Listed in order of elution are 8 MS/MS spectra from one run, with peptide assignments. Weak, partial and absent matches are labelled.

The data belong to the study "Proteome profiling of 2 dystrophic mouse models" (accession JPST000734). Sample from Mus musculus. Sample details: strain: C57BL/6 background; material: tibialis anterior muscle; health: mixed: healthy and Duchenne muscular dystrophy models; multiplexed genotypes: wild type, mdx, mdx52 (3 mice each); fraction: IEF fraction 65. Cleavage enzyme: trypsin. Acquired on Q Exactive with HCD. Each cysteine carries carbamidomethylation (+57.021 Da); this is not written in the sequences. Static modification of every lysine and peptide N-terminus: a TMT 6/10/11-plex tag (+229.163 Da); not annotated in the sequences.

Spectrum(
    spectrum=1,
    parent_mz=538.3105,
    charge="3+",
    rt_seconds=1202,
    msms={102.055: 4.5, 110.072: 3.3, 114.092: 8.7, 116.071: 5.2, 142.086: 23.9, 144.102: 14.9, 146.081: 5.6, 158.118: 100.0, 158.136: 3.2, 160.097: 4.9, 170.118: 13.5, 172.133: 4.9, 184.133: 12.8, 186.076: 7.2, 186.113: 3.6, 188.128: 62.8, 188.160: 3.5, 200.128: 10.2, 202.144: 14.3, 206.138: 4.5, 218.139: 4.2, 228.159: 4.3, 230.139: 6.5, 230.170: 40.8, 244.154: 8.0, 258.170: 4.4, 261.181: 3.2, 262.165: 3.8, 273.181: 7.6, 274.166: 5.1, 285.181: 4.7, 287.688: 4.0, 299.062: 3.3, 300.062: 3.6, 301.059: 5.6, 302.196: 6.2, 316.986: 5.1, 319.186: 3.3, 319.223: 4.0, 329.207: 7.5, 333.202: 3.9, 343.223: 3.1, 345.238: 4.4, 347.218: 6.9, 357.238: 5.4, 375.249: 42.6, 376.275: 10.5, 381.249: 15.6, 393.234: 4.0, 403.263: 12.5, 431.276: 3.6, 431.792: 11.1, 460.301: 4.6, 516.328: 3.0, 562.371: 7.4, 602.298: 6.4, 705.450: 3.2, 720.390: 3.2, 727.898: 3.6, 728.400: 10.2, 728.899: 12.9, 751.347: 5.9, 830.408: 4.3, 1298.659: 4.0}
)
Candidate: YNEDEKK
Est. probability: 0.80
Ions assigned: 376.275 (y1 +K); 431.792 (y3^2+ +EK); 393.234 (b1 +Y); 751.347 (b4 +NED); 102.055 (imm. E); 230.170 (cleaved tag)

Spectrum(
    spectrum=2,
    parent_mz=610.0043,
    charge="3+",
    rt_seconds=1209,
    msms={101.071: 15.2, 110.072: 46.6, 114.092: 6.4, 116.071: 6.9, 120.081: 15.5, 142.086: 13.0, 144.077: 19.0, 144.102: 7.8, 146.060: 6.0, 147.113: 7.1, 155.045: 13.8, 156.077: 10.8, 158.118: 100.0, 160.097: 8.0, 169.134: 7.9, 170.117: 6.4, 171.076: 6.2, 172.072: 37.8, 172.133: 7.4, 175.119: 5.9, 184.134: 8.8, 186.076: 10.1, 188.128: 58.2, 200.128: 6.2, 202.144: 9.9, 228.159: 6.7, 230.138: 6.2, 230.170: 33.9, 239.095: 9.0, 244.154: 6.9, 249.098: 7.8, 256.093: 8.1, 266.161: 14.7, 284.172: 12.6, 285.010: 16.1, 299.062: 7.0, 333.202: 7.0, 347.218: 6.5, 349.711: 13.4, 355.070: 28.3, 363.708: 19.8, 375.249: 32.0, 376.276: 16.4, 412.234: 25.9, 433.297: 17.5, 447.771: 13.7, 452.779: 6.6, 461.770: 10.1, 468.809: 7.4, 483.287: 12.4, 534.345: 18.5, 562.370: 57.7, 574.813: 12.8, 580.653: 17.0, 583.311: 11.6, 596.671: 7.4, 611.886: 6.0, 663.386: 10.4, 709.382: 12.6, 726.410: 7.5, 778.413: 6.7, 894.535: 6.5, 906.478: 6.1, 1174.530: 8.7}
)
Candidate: RGGPEPVQDETGK
Est. probability: 0.99
Ions assigned: 376.276 (y1 +K); 433.297 (y2 +G); 534.345 (y3 +T); 663.386 (y4 +E); 778.413 (y5 +D); 906.478 (y6 +Q); 726.410 (b5); 363.708 (b5^2+); 412.234 (b6^2+ +P); 461.770 (b7^2+ +V); 583.311 (b9^2+ +QD); 483.287 (b3-NH3); 709.382 (b5-NH3); 101.071 (imm. Q); 230.170 (cleaved tag)

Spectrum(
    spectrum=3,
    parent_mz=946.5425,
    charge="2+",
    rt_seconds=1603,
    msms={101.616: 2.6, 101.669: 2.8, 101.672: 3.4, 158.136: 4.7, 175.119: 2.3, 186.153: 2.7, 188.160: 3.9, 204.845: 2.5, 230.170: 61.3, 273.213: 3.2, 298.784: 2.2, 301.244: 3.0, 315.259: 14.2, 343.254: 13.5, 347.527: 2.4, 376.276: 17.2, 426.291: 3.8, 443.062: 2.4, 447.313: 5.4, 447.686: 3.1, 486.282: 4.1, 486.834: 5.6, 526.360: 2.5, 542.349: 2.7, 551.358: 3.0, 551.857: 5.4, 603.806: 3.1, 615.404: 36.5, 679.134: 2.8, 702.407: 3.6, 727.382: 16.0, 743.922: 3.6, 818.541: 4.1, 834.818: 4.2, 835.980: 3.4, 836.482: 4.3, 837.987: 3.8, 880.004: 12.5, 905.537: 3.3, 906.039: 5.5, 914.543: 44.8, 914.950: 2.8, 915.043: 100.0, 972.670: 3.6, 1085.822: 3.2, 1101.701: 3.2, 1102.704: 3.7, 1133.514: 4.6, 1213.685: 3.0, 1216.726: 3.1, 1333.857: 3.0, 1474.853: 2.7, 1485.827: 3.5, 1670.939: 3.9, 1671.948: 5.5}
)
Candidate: LM(+15.99)GEDEKPAAK
Est. probability: 0.99
Ions assigned: 376.276 (y1 +K); 447.313 (y2 +A); 615.404 (y4 +PA); 972.670 (y5 +K); 486.834 (y5^2+); 1101.701 (y6 +E); 551.358 (y6^2+); 1216.726 (y7 +D); 343.254 (b1 +L); 542.349 (y6-H2O^2+); 1485.827 (y10-CH4SO); 426.291 (b2-CH4SO); 727.382 (b5-CH4SO); 1213.685 (b7-CH4SO); 315.259 (a1); 914.543 (parent-CH4SO^2+); 230.170 (cleaved tag); 1102.704 (y6 M+1)

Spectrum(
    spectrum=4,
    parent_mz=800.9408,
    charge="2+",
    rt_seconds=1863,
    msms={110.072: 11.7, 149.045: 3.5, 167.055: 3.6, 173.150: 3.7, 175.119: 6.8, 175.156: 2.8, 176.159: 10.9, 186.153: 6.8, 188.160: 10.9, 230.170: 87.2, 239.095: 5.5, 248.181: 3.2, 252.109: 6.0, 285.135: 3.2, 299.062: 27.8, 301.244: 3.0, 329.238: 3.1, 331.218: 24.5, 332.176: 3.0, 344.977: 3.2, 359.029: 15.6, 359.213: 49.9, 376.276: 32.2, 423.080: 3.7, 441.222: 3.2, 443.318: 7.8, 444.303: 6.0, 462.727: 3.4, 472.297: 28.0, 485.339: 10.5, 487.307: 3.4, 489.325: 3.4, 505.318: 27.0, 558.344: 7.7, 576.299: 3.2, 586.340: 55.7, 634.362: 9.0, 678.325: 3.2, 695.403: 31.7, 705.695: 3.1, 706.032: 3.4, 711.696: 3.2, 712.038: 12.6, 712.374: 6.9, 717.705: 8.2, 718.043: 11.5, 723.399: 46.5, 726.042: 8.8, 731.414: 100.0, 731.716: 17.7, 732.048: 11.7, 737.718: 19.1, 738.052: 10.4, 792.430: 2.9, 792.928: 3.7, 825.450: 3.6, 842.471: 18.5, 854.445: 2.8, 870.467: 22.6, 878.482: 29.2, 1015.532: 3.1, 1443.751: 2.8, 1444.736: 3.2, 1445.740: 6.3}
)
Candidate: ELNHFPEEK
Est. probability: 0.99
Ions assigned: 376.276 (y1 +K); 505.318 (y2 +E); 634.362 (y3 +E); 731.414 (y4 +P); 878.482 (y5 +F); 1015.532 (y6 +H); 359.213 (b1 +E); 472.297 (b2 +L); 586.340 (b3 +N); 723.399 (b4 +H); 870.467 (b5 +F); 487.307 (y2-H2O); 331.218 (a1); 444.303 (a2); 558.344 (a3); 695.403 (a4); 842.471 (a5); 792.430 (parent-NH3^2+); 252.109 (internal-NH); 285.135 (internal-HF); 110.072 (imm. H); 230.170 (cleaved tag); 792.928 (parent-NH3^2+ M+1)

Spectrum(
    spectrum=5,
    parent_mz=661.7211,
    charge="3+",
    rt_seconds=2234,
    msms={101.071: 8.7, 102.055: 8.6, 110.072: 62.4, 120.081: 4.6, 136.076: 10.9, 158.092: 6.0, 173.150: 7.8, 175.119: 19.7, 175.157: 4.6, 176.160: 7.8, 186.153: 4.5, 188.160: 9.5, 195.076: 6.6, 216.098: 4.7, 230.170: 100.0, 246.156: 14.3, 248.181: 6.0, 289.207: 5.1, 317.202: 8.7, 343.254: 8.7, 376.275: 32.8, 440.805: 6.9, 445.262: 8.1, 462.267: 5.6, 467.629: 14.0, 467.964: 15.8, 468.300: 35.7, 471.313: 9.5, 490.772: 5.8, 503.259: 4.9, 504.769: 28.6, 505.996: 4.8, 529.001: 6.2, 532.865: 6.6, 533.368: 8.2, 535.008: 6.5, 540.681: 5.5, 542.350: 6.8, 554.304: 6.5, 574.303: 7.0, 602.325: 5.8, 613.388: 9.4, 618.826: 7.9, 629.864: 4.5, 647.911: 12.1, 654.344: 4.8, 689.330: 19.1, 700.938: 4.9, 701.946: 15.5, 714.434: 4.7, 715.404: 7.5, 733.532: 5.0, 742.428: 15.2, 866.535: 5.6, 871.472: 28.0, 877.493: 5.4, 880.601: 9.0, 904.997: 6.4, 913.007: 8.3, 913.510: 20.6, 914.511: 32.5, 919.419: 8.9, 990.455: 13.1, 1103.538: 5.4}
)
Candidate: SQEDTEAIFKK
Est. probability: 0.90
Ions assigned: 376.275 (y1 +K); 733.532 (y2 +K); 880.601 (y3 +F); 440.805 (y3^2+); 532.865 (y5^2+ +AI); 647.911 (y7^2+ +TE); 317.202 (b1 +S); 445.262 (b2 +Q); 574.303 (b3 +E); 689.330 (b4 +D); 919.419 (b6 +TE); 990.455 (b7 +A); 1103.538 (b8 +I); 289.207 (a1); 101.071 (imm. Q); 102.055 (imm. E); 120.081 (imm. F); 230.170 (cleaved tag); 533.368 (y5^2+ M+1)

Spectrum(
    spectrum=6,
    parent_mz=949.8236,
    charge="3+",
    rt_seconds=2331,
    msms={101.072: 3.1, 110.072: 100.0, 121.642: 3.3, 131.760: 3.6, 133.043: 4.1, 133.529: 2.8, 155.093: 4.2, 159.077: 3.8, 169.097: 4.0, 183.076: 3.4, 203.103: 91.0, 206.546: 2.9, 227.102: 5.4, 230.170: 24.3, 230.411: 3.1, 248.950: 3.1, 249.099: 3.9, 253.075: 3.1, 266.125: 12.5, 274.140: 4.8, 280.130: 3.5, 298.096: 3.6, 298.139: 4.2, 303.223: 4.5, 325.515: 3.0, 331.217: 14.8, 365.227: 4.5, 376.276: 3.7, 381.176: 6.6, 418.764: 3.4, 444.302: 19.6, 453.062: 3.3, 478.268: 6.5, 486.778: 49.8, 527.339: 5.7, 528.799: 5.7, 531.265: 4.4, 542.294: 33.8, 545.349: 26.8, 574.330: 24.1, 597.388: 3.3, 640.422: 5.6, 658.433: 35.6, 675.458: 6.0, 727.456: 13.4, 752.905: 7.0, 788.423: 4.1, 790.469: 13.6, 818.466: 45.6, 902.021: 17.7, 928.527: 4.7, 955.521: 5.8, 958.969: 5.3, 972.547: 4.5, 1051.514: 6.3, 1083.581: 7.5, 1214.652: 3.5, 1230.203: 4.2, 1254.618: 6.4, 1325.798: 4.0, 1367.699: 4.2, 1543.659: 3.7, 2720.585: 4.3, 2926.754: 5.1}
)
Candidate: TLTLCHQPEATLPARPQEEATAPS
Est. probability: 0.90
Ions assigned: 203.103 (y2 +PS); 274.140 (y3 +A); 331.217 (b1 +T); 444.302 (b2 +L); 545.349 (b3 +T); 658.433 (b4 +L); 818.466 (b5 +C); 955.521 (b6 +H); 478.268 (b6^2+); 1083.581 (b7 +Q); 542.294 (b7^2+); 527.339 (b3-H2O); 640.422 (b4-H2O); 303.223 (a1); 790.469 (a5); 169.097 (internal-PA); 227.102 (internal-PE); 266.125 (internal-HQ); 280.130 (internal-PEA-H2O); 298.096 (internal-CH); 298.139 (internal-PEA); 101.072 (imm. Q); 110.072 (imm. H); 133.043 (imm. C(cam)); 230.170 (cleaved tag)

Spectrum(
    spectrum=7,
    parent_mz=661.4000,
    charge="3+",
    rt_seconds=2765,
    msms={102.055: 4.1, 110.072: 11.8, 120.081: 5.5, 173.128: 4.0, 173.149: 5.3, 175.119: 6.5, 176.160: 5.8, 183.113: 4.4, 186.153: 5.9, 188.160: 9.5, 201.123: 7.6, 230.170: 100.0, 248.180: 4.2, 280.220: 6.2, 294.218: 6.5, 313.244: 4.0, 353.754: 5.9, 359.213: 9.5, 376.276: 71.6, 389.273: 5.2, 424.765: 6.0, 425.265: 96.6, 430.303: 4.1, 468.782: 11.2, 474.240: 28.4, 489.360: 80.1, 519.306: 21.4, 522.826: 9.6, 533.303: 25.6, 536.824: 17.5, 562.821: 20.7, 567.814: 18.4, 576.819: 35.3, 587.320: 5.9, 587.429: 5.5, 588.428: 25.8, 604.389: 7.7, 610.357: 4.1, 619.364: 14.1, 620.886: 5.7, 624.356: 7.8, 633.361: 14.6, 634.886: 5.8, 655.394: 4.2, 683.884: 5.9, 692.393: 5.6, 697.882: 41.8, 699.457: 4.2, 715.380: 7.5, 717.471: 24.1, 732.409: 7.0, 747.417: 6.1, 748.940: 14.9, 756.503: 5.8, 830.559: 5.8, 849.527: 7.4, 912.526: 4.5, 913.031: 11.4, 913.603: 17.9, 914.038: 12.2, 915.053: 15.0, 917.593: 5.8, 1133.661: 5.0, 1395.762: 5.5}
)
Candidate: KFDSESLEVLK
Est. probability: 0.99
Ions assigned: 376.276 (y1 +K); 489.360 (y2 +L); 588.428 (y3 +V); 717.471 (y4 +E); 830.559 (y5 +L); 917.593 (y6 +S); 1133.661 (y8 +SE); 1395.762 (y10 +FD); 587.429 (b1 +K); 294.218 (b1^2+); 849.527 (b3 +FD); 425.265 (b3^2+); 468.782 (b4^2+ +S); 533.303 (b5^2+ +E); 576.819 (b6^2+ +S); 633.361 (b7^2+ +L); 697.882 (b8^2+ +E); 747.417 (b9^2+ +V); 699.457 (y4-H2O); 567.814 (b6-H2O^2+); 624.356 (b7-H2O^2+); 655.394 (parent-H2O^3+); 173.128 (internal-SL-CO); 183.113 (internal-SL-H2O); 201.123 (internal-SL); 102.055 (imm. E); 120.081 (imm. F); 230.170 (cleaved tag)

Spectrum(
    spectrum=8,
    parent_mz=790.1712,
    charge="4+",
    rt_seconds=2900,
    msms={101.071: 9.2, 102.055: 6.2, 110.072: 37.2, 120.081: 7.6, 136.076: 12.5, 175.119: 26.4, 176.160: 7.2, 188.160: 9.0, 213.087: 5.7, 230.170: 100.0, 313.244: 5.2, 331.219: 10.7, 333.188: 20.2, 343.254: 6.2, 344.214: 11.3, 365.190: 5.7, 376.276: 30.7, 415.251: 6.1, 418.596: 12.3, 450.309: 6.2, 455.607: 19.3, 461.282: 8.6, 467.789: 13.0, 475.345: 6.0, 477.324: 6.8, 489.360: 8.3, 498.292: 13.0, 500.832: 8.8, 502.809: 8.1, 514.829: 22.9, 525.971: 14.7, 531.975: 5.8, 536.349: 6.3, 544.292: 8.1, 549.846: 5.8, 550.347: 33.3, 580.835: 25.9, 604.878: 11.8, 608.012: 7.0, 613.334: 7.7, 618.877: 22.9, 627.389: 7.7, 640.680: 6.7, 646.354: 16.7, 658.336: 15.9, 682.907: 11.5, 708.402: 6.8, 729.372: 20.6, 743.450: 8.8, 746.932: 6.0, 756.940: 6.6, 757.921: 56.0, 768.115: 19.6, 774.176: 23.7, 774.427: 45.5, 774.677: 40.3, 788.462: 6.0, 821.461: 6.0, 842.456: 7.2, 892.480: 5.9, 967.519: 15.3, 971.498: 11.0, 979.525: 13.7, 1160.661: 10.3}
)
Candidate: NAENAIEALKEYEPEM(+15.99)GKVYR
Est. probability: 0.90
Ions assigned: 175.119 (y1 +R); 344.214 (b1 +N); 415.251 (b2 +A); 544.292 (b3 +E); 658.336 (b4 +N); 729.372 (b5 +A); 842.456 (b6 +I); 971.498 (b7 +E); 756.940 (b10^2+ +ALK); 821.461 (b11^2+ +E); 967.519 (b13^2+ +YE); 1160.661 (y8-CH4SO); 774.176 (parent-CH4SO^4+); 102.055 (imm. E); 136.076 (imm. Y); 230.170 (cleaved tag); 774.427 (parent-CH4SO^4+ M+1); 774.677 (parent-CH4SO^4+ M+2)